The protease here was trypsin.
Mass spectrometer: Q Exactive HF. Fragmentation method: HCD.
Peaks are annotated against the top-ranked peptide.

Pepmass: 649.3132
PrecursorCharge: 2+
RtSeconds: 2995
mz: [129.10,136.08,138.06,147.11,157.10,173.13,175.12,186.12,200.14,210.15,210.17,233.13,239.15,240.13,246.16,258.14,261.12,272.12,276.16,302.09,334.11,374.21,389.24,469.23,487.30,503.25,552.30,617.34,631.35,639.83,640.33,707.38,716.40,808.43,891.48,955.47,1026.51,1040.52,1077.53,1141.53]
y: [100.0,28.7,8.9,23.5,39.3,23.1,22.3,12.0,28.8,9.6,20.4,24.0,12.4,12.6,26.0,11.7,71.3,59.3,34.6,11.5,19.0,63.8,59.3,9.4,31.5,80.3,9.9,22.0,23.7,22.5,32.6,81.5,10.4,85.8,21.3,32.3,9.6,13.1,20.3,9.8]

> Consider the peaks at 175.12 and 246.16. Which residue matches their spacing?
A difference of 71.04 is observed; it matches alanine (A), residue mass 71.04.

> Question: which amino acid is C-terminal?
Arginine, written R.

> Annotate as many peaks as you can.
175.12 → y1 +R
246.16 → y2 +A
487.30 → y4 +LQ
707.38 → y6 +GY
808.43 → y7 +T
955.47 → y8 +M(ox)
1026.51 → y9 +A
1141.53 → y10 +D
157.10 → b2 +GV
272.12 → b3 +D
891.48 → y8-CH4SO
469.23 → y8-H2O²⁺
1077.53 → y10-CH4SO
129.10 → a2
334.11 → DAM(ox) internal
136.08 → Y immonium

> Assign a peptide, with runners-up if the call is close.
GVDAM(ox)TGYLQAR
How sure: very high

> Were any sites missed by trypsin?
Missed sites: 0.

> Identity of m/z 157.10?
The ion at m/z 157.10 is b2, corresponding to the first 2 residues (GV), charge 1+.